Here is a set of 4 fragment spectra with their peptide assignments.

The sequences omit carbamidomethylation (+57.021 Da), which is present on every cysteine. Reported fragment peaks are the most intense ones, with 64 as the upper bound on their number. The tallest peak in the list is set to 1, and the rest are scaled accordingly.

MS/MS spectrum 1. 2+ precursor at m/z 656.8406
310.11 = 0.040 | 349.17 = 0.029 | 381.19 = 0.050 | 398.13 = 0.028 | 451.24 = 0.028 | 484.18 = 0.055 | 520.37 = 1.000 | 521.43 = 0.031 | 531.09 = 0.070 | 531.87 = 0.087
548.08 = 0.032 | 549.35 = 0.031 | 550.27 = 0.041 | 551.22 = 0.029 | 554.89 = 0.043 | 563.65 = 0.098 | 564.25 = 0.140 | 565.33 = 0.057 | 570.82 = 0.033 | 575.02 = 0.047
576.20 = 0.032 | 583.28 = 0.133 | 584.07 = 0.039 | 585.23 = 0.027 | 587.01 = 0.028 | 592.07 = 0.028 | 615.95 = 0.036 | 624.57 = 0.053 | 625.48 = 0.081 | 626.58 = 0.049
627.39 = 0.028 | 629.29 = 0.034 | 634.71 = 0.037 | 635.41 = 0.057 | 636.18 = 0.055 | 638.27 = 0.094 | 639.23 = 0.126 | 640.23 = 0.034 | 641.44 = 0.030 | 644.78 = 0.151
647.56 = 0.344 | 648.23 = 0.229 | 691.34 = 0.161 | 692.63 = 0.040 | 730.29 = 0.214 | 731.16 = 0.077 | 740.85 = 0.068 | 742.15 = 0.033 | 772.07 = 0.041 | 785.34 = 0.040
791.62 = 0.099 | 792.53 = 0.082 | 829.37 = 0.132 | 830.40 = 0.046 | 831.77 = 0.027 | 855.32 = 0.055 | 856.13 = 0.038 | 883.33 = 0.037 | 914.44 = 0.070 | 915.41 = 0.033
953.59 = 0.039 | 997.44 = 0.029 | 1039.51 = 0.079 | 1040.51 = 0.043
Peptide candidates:
1) DASPIVAPAAASDK [0.90]
Calculated mass: 1311.6670 Da
Mass error: -0.3 ppm
Matched intensity: 44%
Protein: NAD-dependent epimerase/dehydratase domain-containing protein (KP509_17G082800, A0A8T2SW21)
Ions assigned:
310.11 = 0.040 ? | 349.17 = 0.029 y3 | 381.19 = 0.050 ? | 398.13 = 0.028 ? | 451.24 = 0.028 ? | 484.18 = 0.055 b5 | 520.37 = 1.000 y11²⁺ | 521.43 = 0.031 ? | 531.09 = 0.070 ? | 531.87 = 0.087 ?
548.08 = 0.032 ? | 549.35 = 0.031 ? | 550.27 = 0.041 ? | 551.22 = 0.029 ? | 554.89 = 0.043 ? | 563.65 = 0.098 ? | 564.25 = 0.140 y12²⁺ | 565.33 = 0.057 ? | 570.82 = 0.033 ? | 575.02 = 0.047 ?
576.20 = 0.032 ? | 583.28 = 0.133 b6 | 584.07 = 0.039 ? | 585.23 = 0.027 ? | 587.01 = 0.028 ? | 592.07 = 0.028 ? | 615.95 = 0.036 ? | 624.57 = 0.053 ? | 625.48 = 0.081 ? | 626.58 = 0.049 ?
627.39 = 0.028 ? | 629.29 = 0.034 ? | 634.71 = 0.037 ? | 635.41 = 0.057 ? | 636.18 = 0.055 ? | 638.27 = 0.094 ? | 639.23 = 0.126 ? | 640.23 = 0.034 ? | 641.44 = 0.030 ? | 644.78 = 0.151 ?
647.56 = 0.344 precursor-H2O²⁺ | 648.23 = 0.229 ? | 691.34 = 0.161 ? | 692.63 = 0.040 ? | 730.29 = 0.214 y8 | 731.16 = 0.077 y8 M+1 | 740.85 = 0.068 ? | 742.15 = 0.033 ? | 772.07 = 0.041 ? | 785.34 = 0.040 ?
791.62 = 0.099 ? | 792.53 = 0.082 ? | 829.37 = 0.132 y9 | 830.40 = 0.046 y9 M+1 | 831.77 = 0.027 ? | 855.32 = 0.055 ? | 856.13 = 0.038 ? | 883.33 = 0.037 ? | 914.44 = 0.070 ? | 915.41 = 0.033 ?
953.59 = 0.039 ? | 997.44 = 0.029 ? | 1039.51 = 0.079 y11 | 1040.51 = 0.043 y11 M+1

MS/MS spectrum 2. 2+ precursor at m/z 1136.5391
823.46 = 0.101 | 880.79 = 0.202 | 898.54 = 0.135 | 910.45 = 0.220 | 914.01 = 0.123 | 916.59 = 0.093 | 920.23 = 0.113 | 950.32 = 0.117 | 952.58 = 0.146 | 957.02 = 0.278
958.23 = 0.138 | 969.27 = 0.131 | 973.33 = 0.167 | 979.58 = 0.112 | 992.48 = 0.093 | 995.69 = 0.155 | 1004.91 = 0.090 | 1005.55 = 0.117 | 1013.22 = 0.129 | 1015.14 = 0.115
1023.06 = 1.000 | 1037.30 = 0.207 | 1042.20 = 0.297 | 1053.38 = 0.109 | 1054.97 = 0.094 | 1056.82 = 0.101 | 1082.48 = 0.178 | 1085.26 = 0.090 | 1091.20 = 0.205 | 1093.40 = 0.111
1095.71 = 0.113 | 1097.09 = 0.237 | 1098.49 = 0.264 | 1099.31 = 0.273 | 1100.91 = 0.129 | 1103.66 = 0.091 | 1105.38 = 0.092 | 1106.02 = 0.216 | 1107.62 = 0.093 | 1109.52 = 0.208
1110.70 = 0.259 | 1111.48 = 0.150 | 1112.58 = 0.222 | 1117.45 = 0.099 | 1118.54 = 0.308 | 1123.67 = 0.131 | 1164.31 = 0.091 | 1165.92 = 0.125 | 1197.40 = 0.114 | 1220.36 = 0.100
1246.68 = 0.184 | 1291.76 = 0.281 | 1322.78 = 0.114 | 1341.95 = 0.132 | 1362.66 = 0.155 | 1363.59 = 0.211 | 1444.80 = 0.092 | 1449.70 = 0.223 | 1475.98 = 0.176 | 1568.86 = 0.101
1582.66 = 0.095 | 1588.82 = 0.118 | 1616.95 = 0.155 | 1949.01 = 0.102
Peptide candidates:
1) LNPQGEALSAEALEEEETWR [0.90]
Calculated mass: 2271.0655 Da
Mass error: -0.8 ppm
Matched intensity: 21%
Protein: Prostaglandin E synthase 2 (KP509_08G037800, A0A8T2UBE6)
Ions assigned:
823.46 = 0.101 b8 | 880.79 = 0.202 ? | 898.54 = 0.135 ? | 910.45 = 0.220 b9 | 914.01 = 0.123 ? | 916.59 = 0.093 ? | 920.23 = 0.113 ? | 950.32 = 0.117 ? | 952.58 = 0.146 ? | 957.02 = 0.278 ?
958.23 = 0.138 ? | 969.27 = 0.131 ? | 973.33 = 0.167 ? | 979.58 = 0.112 ? | 992.48 = 0.093 ? | 995.69 = 0.155 ? | 1004.91 = 0.090 ? | 1005.55 = 0.117 ? | 1013.22 = 0.129 ? | 1015.14 = 0.115 ?
1023.06 = 1.000 y18²⁺ | 1037.30 = 0.207 ? | 1042.20 = 0.297 ? | 1053.38 = 0.109 ? | 1054.97 = 0.094 ? | 1056.82 = 0.101 ? | 1082.48 = 0.178 ? | 1085.26 = 0.090 ? | 1091.20 = 0.205 ? | 1093.40 = 0.111 ?
1095.71 = 0.113 ? | 1097.09 = 0.237 ? | 1098.49 = 0.264 ? | 1099.31 = 0.273 ? | 1100.91 = 0.129 ? | 1103.66 = 0.091 ? | 1105.38 = 0.092 ? | 1106.02 = 0.216 ? | 1107.62 = 0.093 ? | 1109.52 = 0.208 ?
1110.70 = 0.259 b11 | 1111.48 = 0.150 ? | 1112.58 = 0.222 ? | 1117.45 = 0.099 ? | 1118.54 = 0.308 ? | 1123.67 = 0.131 ? | 1164.31 = 0.091 ? | 1165.92 = 0.125 ? | 1197.40 = 0.114 ? | 1220.36 = 0.100 ?
1246.68 = 0.184 ? | 1291.76 = 0.281 y10 | 1322.78 = 0.114 ? | 1341.95 = 0.132 ? | 1362.66 = 0.155 y11 | 1363.59 = 0.211 ? | 1444.80 = 0.092 ? | 1449.70 = 0.223 y12 | 1475.98 = 0.176 ? | 1568.86 = 0.101 ?
1582.66 = 0.095 ? | 1588.82 = 0.118 ? | 1616.95 = 0.155 ? | 1949.01 = 0.102 ?

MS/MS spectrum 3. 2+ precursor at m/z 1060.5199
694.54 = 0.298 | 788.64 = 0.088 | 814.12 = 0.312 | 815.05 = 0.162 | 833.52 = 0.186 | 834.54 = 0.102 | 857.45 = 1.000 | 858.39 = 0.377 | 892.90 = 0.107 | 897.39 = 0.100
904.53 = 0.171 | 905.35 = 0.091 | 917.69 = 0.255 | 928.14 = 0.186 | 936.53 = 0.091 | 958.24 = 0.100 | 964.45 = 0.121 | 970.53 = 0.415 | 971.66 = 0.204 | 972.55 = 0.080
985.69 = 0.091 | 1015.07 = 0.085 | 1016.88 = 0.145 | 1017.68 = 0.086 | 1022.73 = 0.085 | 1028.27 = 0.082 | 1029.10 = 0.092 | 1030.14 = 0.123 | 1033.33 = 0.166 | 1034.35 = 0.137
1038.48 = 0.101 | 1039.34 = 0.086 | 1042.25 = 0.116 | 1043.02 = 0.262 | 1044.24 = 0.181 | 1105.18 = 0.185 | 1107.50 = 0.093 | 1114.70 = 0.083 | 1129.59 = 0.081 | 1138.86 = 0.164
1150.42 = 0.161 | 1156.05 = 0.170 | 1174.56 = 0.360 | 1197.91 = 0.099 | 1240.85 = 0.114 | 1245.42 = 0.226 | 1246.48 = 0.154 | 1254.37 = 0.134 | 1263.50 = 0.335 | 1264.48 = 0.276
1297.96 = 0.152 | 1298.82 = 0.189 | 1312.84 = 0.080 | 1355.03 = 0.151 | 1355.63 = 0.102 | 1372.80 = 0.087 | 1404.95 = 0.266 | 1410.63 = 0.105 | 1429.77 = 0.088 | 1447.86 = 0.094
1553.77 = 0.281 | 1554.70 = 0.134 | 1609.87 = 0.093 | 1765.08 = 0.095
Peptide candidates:
1) DMVEDTGTDSVIPLLNVSSK [0.90]
Calculated mass: 2119.0355 Da
Mass error: -4.8 ppm
Matched intensity: 35%
Protein: SKP1-like protein (KP509_06G007500, A0A8T2UK98)
Ions assigned:
694.54 = 0.298 ? | 788.64 = 0.088 ? | 814.12 = 0.312 ? | 815.05 = 0.162 ? | 833.52 = 0.186 ? | 834.54 = 0.102 ? | 857.45 = 1.000 y8 | 858.39 = 0.377 y8 M+1 | 892.90 = 0.107 ? | 897.39 = 0.100 ?
904.53 = 0.171 ? | 905.35 = 0.091 ? | 917.69 = 0.255 ? | 928.14 = 0.186 ? | 936.53 = 0.091 ? | 958.24 = 0.100 ? | 964.45 = 0.121 b9 | 970.53 = 0.415 y9 | 971.66 = 0.204 y9 M+1 | 972.55 = 0.080 ?
985.69 = 0.091 ? | 1015.07 = 0.085 ? | 1016.88 = 0.145 ? | 1017.68 = 0.086 ? | 1022.73 = 0.085 ? | 1028.27 = 0.082 ? | 1029.10 = 0.092 ? | 1030.14 = 0.123 ? | 1033.33 = 0.166 b10-H2O | 1034.35 = 0.137 b10-H2O M+1
1038.48 = 0.101 ? | 1039.34 = 0.086 ? | 1042.25 = 0.116 ? | 1043.02 = 0.262 ? | 1044.24 = 0.181 ? | 1105.18 = 0.185 ? | 1107.50 = 0.093 ? | 1114.70 = 0.083 ? | 1129.59 = 0.081 ? | 1138.86 = 0.164 ?
1150.42 = 0.161 b11 | 1156.05 = 0.170 ? | 1174.56 = 0.360 ? | 1197.91 = 0.099 ? | 1240.85 = 0.114 ? | 1245.42 = 0.226 b12-H2O | 1246.48 = 0.154 b12-H2O M+1 | 1254.37 = 0.134 ? | 1263.50 = 0.335 b12 | 1264.48 = 0.276 b12 M+1
1297.96 = 0.152 ? | 1298.82 = 0.189 ? | 1312.84 = 0.080 ? | 1355.03 = 0.151 ? | 1355.63 = 0.102 ? | 1372.80 = 0.087 y13 | 1404.95 = 0.266 ? | 1410.63 = 0.105 ? | 1429.77 = 0.088 y14 | 1447.86 = 0.094 ?
1553.77 = 0.281 ? | 1554.70 = 0.134 ? | 1609.87 = 0.093 ? | 1765.08 = 0.095 ?

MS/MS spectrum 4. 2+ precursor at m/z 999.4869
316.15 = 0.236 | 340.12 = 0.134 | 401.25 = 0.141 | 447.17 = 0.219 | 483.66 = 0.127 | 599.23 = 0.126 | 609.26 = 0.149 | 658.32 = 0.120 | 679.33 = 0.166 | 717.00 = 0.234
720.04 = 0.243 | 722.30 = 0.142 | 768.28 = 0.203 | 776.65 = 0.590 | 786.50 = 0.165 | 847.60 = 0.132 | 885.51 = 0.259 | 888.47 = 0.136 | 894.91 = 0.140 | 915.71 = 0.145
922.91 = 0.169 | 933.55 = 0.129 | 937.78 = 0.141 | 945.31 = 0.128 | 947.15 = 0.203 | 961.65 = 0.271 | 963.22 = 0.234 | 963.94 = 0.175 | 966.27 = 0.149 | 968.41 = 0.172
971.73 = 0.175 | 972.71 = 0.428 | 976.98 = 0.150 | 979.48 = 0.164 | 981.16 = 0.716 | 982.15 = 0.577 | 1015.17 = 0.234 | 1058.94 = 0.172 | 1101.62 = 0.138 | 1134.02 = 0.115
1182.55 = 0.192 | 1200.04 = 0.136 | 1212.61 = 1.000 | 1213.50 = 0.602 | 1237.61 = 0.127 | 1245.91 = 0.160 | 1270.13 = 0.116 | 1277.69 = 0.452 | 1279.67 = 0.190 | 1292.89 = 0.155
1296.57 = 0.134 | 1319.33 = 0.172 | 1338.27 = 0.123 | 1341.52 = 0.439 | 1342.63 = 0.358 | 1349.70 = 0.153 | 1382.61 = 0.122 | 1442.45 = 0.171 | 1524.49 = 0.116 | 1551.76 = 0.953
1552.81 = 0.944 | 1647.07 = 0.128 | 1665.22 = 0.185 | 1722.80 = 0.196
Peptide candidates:
1) EM[Oxidation]GLPLEPYSWYLDLR [0.90]
Calculated mass: 1996.9605 Da
Mass error: -0.6 ppm
Matched intensity: 37%
Protein: asparagine--tRNA ligase (KP509_03G038800, A0A8T2V370)
Ions assigned:
316.15 = 0.236 b3-H2O | 340.12 = 0.134 ? | 401.25 = 0.141 ? | 447.17 = 0.219 b4 | 483.66 = 0.127 ? | 599.23 = 0.126 ? | 609.26 = 0.149 ? | 658.32 = 0.120 ? | 679.33 = 0.166 y5 | 717.00 = 0.234 ?
720.04 = 0.243 ? | 722.30 = 0.142 ? | 768.28 = 0.203 b7-H2O | 776.65 = 0.590 y12²⁺ | 786.50 = 0.165 b7 | 847.60 = 0.132 ? | 885.51 = 0.259 ? | 888.47 = 0.136 ? | 894.91 = 0.140 ? | 915.71 = 0.145 ?
922.91 = 0.169 ? | 933.55 = 0.129 ? | 937.78 = 0.141 ? | 945.31 = 0.128 ? | 947.15 = 0.203 ? | 961.65 = 0.271 ? | 963.22 = 0.234 ? | 963.94 = 0.175 ? | 966.27 = 0.149 ? | 968.41 = 0.172 ?
971.73 = 0.175 ? | 972.71 = 0.428 ? | 976.98 = 0.150 ? | 979.48 = 0.164 ? | 981.16 = 0.716 ? | 982.15 = 0.577 ? | 1015.17 = 0.234 ? | 1058.94 = 0.172 ? | 1101.62 = 0.138 ? | 1134.02 = 0.115 ?
1182.55 = 0.192 ? | 1200.04 = 0.136 ? | 1212.61 = 1.000 y9 | 1213.50 = 0.602 y9 M+1 | 1237.61 = 0.127 ? | 1245.91 = 0.160 ? | 1270.13 = 0.116 ? | 1277.69 = 0.452 ? | 1279.67 = 0.190 ? | 1292.89 = 0.155 ?
1296.57 = 0.134 ? | 1319.33 = 0.172 ? | 1338.27 = 0.123 ? | 1341.52 = 0.439 y10 | 1342.63 = 0.358 y10 M+1 | 1349.70 = 0.153 ? | 1382.61 = 0.122 ? | 1442.45 = 0.171 ? | 1524.49 = 0.116 ? | 1551.76 = 0.953 y12
1552.81 = 0.944 y12 M+1 | 1647.07 = 0.128 ? | 1665.22 = 0.185 ? | 1722.80 = 0.196 ?

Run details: Biological source: Ceratopteris richardii. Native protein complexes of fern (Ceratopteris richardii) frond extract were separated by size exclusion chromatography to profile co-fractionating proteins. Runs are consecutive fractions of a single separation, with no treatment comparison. enzyme=trypsin. Spectra from Orbitrap Fusion. Expect fragment mass errors of up to 0.5 m/z.